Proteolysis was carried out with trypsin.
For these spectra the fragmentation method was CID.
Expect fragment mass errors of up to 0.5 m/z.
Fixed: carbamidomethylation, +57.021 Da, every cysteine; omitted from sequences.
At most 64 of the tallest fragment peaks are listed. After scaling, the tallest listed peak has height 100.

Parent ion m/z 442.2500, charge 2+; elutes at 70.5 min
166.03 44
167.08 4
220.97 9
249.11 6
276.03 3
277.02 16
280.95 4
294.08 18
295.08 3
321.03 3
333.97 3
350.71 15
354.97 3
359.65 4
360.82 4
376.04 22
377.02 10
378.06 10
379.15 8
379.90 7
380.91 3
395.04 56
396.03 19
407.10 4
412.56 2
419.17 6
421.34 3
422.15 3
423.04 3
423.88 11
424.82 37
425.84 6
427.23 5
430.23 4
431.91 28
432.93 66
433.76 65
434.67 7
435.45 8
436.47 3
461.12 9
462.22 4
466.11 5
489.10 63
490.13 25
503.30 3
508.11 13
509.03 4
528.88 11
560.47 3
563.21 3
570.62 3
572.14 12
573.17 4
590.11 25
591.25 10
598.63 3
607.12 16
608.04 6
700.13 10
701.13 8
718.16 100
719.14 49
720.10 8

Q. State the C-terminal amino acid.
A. F, that is, phenylalanine.

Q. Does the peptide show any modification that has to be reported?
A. No modification to report.

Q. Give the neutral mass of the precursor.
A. 882.485 Da; that is (m/z − 1.00728) times 2.

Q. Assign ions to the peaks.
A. {"y1 +F": 166.03, "y2 +Q": 294.08, "y3 +T": 395.04, "y4 +L": 508.11, "y5 +V": 607.12, "b2 +IY": 277.02, "b3 +V": 376.04, "b4 +L": 489.10, "b5 +T": 590.11, "b6 +Q": 718.16, "y2-H2O": 276.03, "b5-H2O": 572.14, "b6-H2O": 700.13, "a2": 249.11, "parent-H2O++": 432.93, "y3 isotope": 396.03, "b4 isotope": 490.13, "y4 isotope": 509.03, "b5-H2O isotope": 573.17, "b5 isotope": 591.25, "y5 isotope": 608.04, "b6 isotope": 719.14}

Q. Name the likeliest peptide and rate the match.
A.
  IYVLTQF: 98%

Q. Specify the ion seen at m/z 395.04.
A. The ion at m/z 395.04 is y3, corresponding to the last 3 residues (TQF), charge 1+.

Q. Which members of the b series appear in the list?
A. b2, b3, b4, b5 and b6.

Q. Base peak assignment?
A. mz=718.16; ion=b6; description=the first 6 residues (IYVLTQ), charge 1+